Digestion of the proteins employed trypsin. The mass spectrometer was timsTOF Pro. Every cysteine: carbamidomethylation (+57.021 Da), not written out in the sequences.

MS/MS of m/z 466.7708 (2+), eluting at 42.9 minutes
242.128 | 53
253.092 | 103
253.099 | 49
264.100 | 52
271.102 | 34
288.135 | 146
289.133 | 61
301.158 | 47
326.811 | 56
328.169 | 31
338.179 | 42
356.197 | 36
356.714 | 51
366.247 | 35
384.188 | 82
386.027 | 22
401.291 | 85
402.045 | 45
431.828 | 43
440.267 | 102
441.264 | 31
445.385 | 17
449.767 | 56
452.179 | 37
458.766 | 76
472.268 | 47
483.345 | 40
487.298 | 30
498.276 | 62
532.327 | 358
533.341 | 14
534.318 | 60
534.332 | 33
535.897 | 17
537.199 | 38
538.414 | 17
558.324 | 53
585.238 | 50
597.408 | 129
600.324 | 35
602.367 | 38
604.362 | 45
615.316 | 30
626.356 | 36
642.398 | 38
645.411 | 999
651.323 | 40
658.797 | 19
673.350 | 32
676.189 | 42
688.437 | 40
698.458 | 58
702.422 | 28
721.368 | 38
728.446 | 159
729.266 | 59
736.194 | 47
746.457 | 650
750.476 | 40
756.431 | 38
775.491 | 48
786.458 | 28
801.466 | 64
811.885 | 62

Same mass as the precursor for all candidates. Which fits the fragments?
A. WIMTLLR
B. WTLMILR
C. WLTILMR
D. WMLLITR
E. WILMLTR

B
Series b and y, matched ions: 2 for A, 5 for B, 2 for C, 1 for D and 1 for E.

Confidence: secure, 98%
Fragment matches:
ion	m/z
b2	288.14
y3	401.29
y4	532.33
y5	645.41
y6-H2O	728.45
y6	746.46